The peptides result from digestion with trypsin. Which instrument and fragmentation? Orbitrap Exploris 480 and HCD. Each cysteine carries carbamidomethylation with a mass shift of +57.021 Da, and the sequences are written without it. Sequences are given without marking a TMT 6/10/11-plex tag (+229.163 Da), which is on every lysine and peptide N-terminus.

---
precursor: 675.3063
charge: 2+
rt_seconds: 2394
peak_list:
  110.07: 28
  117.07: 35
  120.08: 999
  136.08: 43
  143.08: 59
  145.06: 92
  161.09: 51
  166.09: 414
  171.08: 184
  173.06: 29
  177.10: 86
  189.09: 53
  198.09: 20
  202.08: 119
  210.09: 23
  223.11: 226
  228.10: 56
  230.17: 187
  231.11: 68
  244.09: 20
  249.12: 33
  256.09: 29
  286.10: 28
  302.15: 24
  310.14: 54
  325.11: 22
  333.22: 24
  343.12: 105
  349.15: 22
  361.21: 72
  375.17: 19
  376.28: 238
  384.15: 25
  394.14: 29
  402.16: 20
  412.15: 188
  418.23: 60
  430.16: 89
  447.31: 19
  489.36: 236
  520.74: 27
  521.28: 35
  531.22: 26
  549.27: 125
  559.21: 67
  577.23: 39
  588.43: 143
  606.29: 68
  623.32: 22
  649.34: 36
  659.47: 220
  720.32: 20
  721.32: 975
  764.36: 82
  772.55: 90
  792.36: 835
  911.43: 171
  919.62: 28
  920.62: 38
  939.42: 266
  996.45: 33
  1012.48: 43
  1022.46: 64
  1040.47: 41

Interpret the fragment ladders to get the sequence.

Since the precursor at m/z 675.3063 has charge 2+, its neutral mass is 1348.598 Da.

y ions: C-terminus first, starting mass water plus a proton (19.018):
y1 166.09: +147.07 = F
y2 223.11: +57.02 = G
y3 310.14: +87.03 = S
The last y ion falls 1039.47 short of MH+, which corresponds to a gap (residues unknown)

b ladder (N-terminus first), start = proton (1.007):
b1 361.21: +360.20 = M with the terminal +229.16
b2 418.23: +57.02 = G
b3 549.27: +131.04 = M
b4 606.29: +57.02 = G
b5 721.32: +115.03 = D
b6 792.36: +71.04 = A
b7 939.42: +147.06 = F
b8 1040.47: +101.05 = T
Step from the final b ion to the whole peptide (MH+ - H2O): 291.12 = perhaps Q + Y (order unknown)

We match the spectrum to MGMGDAFTSGF, calculated mass 1348.599 Da.

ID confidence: 99%
Assigned peaks: 117.07 int(SG-CO) | 120.08 Imm-F | 145.06 int(SG) | 161.09 int(TS-CO) | 166.09 y1 | 171.08 int(TS-H2O) | 173.06 int(GD) | 189.09 int(TS) | 223.11 y2 | 230.17 whole tag | 231.11 int(FT-H2O) | 244.09 int(GDA) | 249.12 int(FT) | 310.14 y3 | 333.22 a1 | 361.21 b1 | 418.23 b2 | 521.28 a3 | 549.27 b3 | 606.29 b4 | 721.32 b5 | 764.36 a6 | 792.36 b6 | 911.43 a7 | 939.42 b7 | 1012.48 a8 | 1022.46 b8-H2O | 1040.47 b8